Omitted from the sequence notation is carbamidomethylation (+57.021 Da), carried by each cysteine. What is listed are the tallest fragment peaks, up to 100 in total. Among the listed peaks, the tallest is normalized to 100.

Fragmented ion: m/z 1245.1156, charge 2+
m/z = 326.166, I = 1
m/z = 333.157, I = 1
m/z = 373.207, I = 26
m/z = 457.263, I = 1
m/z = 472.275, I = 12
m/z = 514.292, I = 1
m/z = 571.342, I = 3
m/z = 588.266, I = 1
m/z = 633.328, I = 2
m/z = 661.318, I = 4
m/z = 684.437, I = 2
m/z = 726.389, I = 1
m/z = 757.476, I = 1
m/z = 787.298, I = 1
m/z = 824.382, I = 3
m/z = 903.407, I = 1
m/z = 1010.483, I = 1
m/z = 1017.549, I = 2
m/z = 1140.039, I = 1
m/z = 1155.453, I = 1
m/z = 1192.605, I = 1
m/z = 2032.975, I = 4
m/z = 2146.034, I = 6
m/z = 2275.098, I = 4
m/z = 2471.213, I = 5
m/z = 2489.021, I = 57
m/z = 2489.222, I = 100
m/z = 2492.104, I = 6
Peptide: TIEIGM(+15.99)YTGYNTLNM(+15.99)ALVVPEK - 90%
Modified residues: oxidation on M6 and oxidation on M15
Chemical formula: C110H177N25O36S2
Calculated mass: 2488.2229 Da
Cleavages seen: 10 of 21
Precursor neutral mass: 2488.217 Da
Annotated peaks:
* 373.207 = y3
* 472.275 = y4
* 571.342 = y5
* 684.437 = y6
* 2032.975 = y18
* 2146.034 = y19
* 2275.098 = y20
* 457.263 = b4
* 514.292 = b5
* 661.318 = b6
* 824.382 = b7
* 326.166 = b3-H2O
* 633.328 = a6
* 2489.222 = p

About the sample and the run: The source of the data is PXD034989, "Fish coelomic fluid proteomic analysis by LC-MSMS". Protease: trypsin. For these measurements the instrument was timsTOF Pro.